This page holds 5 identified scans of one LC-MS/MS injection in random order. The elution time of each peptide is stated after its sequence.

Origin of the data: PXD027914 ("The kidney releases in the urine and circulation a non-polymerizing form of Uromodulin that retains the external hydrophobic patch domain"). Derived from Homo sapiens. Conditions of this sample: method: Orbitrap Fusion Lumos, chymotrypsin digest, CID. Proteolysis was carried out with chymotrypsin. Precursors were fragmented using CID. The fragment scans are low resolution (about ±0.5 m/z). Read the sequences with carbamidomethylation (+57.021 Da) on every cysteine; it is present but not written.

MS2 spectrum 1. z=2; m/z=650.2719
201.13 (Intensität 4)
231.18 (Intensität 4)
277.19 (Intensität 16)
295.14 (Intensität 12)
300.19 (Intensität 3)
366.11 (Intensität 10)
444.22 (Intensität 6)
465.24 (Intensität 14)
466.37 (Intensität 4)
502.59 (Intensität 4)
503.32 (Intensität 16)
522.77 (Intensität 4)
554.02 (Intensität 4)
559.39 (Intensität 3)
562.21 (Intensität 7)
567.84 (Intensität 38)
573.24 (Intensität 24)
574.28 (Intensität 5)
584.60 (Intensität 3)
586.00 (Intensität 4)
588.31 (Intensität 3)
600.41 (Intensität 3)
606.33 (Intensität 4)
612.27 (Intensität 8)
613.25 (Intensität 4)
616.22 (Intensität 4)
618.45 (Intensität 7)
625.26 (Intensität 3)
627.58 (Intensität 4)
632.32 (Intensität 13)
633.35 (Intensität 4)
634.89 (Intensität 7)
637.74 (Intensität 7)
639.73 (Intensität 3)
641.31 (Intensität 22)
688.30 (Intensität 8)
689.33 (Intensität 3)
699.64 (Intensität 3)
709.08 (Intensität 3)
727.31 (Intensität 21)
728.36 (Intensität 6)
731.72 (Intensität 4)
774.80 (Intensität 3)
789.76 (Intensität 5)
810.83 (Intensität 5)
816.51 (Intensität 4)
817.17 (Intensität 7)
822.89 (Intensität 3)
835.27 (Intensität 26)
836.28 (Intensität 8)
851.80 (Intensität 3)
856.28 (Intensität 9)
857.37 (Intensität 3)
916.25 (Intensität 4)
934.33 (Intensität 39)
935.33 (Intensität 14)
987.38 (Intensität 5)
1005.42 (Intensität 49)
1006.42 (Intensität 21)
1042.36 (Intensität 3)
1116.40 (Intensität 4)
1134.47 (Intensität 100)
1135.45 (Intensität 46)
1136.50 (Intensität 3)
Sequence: AWWEDM[+15.9949]VAEF
Reliability: 0.99
Annotation:
- 277.19: y2-H2O
- 295.14: y2
- 366.11: y3
- 444.22: b3
- 465.24: y4
- 466.37: y4 M+1
- 573.24: b4
- 574.28: b4 M+1
- 612.27: y5
- 613.25: y5 M+1
- 641.31: precursor-H2O^2
- 688.30: b5
- 689.33: b5 M+1
- 727.31: y6
- 728.36: y6 M+1
- 835.27: b6
- 836.28: b6 M+1
- 856.28: y7
- 857.37: y7 M+1
- 934.33: b7
- 935.33: b7 M+1
- 987.38: b8-H2O
- 1005.42: b8
- 1006.42: b8 M+1
- 1042.36: y8
- 1116.40: b9-H2O
- 1134.47: b9
- 1135.45: b9 M+1
Eluted at 133.7 min

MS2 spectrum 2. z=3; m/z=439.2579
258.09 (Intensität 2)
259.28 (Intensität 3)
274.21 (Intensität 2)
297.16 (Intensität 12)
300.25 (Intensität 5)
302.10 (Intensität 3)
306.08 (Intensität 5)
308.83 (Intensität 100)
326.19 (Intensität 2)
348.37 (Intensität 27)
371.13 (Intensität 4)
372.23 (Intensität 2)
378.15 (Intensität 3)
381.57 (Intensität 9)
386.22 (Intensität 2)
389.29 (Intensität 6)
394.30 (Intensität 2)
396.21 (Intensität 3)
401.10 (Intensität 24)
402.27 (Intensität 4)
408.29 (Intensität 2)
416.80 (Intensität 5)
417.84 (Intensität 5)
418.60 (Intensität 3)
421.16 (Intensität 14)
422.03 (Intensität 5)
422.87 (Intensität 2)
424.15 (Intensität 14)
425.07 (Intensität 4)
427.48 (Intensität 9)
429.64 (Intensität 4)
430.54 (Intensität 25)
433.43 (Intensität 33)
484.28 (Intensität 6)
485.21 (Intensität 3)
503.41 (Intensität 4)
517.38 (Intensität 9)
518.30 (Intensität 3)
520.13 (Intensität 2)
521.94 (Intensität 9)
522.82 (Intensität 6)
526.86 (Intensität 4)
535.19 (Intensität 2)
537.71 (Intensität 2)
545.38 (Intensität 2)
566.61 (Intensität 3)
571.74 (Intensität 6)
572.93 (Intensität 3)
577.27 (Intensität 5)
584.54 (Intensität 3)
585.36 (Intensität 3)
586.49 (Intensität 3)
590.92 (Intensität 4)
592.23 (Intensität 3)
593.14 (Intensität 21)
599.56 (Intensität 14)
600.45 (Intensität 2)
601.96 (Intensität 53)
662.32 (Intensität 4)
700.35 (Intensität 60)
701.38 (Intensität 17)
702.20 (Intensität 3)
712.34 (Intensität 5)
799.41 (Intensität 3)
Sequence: DRLVTDVKEKL
Reliability: 0.99
Annotation:
- 308.83: y5^2
- 389.29: y3
- 401.10: y10^3
- 433.43: precursor-H2O^3
- 484.28: b4
- 517.38: y4
- 518.30: y4 M+1
- 585.36: b5
- 593.14: b10^2
- 700.35: b6
- 701.38: b6 M+1
- 799.41: b7
Eluted at 33.9 min

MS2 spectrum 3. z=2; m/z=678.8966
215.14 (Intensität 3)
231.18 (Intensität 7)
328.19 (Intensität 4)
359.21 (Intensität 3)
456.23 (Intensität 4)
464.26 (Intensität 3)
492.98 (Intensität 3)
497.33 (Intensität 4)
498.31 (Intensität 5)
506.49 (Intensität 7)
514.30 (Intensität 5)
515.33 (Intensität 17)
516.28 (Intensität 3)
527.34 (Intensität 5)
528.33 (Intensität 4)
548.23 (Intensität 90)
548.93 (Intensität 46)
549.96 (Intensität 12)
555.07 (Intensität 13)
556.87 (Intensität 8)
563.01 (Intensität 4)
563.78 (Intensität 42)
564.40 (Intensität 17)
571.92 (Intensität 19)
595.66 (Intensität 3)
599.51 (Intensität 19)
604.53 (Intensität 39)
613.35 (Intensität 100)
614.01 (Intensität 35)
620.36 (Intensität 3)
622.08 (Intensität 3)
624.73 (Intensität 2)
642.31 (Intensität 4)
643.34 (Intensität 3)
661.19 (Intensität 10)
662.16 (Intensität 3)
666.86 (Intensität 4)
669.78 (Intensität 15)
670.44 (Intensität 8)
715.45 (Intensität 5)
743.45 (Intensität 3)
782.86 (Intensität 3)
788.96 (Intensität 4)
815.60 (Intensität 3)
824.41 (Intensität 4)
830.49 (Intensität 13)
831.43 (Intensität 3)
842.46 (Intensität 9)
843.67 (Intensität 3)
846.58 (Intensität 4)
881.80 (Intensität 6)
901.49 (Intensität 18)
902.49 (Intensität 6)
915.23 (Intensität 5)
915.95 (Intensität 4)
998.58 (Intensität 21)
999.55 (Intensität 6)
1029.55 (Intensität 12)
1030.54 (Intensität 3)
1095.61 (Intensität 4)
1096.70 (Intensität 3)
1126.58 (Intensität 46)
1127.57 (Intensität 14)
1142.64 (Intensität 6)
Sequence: TLLQADTVRGAVL
Reliability: 0.99
Annotation:
- 215.14: b2
- 231.18: y2
- 328.19: b3
- 359.21: y4
- 456.23: b4
- 497.33: y5-H2O
- 498.31: y5-NH3
- 515.33: y5
- 516.28: y5 M+1
- 527.34: b5
- 563.78: b11^2
- 571.92: y11^2
- 604.53: b12-H2O^2
- 613.35: b12^2
- 642.31: b6
- 669.78: precursor-H2O^2
- 715.45: y7
- 743.45: b7
- 824.41: b8-H2O
- 830.49: y8
- 831.43: y8 M+1
- 842.46: b8
- 901.49: y9
- 902.49: y9 M+1
- 998.58: b9
- 999.55: b9 M+1
- 1029.55: y10
- 1030.54: y10 M+1
- 1126.58: b11
- 1127.57: b11 M+1
- 1142.64: y11
Eluted at 79.3 min

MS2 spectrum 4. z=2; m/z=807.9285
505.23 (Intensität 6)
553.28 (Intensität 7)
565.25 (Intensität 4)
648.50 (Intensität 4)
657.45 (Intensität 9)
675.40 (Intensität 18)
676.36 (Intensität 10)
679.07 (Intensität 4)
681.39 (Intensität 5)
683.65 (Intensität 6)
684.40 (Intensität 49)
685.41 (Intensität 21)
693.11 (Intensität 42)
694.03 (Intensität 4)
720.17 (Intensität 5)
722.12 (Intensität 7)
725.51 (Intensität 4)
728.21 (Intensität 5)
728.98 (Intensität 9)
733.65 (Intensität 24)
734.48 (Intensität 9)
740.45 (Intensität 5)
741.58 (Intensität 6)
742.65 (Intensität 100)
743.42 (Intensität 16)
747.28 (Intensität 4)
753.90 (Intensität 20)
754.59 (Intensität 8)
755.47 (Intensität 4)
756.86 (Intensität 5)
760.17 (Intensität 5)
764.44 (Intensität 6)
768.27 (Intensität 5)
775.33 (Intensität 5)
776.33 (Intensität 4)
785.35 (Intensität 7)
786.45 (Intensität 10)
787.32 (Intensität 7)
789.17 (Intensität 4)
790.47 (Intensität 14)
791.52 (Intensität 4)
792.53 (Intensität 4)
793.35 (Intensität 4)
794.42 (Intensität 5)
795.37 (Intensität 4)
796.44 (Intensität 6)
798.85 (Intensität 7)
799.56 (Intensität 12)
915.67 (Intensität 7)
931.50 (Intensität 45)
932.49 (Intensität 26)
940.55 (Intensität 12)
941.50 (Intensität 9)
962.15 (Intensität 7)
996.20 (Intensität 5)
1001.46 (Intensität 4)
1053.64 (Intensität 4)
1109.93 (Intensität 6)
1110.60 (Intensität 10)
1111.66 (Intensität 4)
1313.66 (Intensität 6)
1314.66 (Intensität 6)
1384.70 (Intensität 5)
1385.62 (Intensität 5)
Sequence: GDFGKAVQQPDGLAVL
Reliability: 0.99
Annotation:
- 505.23: b5
- 657.45: b7-H2O or b13^2
- 675.40: b7
- 676.36: b7 M+1
- 684.40: y7
- 685.41: y7 M+1
- 693.11: b14^2
- 742.65: b15^2
- 785.35: b8-H2O
- 786.45: b8-NH3
- 787.32: b8-NH3 M+1
- 794.42: y8-H2O
- 931.50: b9
- 932.49: b9 M+1
- 940.55: y9
- 1110.60: y11
- 1111.66: y11 M+1
- 1313.66: b13
- 1314.66: b13 M+1
- 1384.70: b14
- 1385.62: b14 M+1
Eluted at 89.9 min

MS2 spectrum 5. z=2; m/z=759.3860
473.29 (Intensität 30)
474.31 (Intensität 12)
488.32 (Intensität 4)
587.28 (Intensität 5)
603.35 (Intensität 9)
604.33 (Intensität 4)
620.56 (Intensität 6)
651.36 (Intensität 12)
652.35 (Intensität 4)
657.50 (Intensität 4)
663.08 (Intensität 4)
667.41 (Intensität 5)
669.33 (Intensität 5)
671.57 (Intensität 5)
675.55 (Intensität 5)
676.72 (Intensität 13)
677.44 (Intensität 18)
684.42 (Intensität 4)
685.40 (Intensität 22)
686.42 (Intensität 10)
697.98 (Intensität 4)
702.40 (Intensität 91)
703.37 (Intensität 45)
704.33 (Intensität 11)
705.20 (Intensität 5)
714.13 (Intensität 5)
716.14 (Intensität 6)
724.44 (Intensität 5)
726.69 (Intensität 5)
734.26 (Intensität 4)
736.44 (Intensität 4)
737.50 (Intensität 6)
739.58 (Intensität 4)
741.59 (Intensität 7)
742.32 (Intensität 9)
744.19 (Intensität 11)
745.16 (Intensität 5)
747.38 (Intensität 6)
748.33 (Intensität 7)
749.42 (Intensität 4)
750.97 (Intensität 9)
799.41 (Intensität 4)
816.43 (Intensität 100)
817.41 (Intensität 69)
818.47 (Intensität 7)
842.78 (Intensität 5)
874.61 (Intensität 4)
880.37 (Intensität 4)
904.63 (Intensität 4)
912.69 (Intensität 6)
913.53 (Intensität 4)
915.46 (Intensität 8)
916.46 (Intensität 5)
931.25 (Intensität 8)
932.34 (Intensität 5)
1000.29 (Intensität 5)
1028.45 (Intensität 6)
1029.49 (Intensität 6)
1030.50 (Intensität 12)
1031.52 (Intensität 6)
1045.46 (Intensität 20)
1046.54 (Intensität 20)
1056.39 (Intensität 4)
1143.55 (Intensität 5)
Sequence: FNILDVNDNPPIF
Reliability: 0.99
Annotation:
- 473.29: y4
- 474.31: y4 M+1
- 488.32: b4
- 587.28: y5
- 603.35: b5
- 604.33: b5 M+1
- 685.40: b6-NH3
- 686.42: b6-NH3 M+1
- 702.40: y6
- 703.37: y6 M+1
- 816.43: y7
- 915.46: y8
- 916.46: y8 M+1
- 1028.45: b9-NH3
- 1030.50: y9
- 1031.52: y9 M+1
- 1045.46: b9
- 1143.55: y10
Eluted at 160.5 min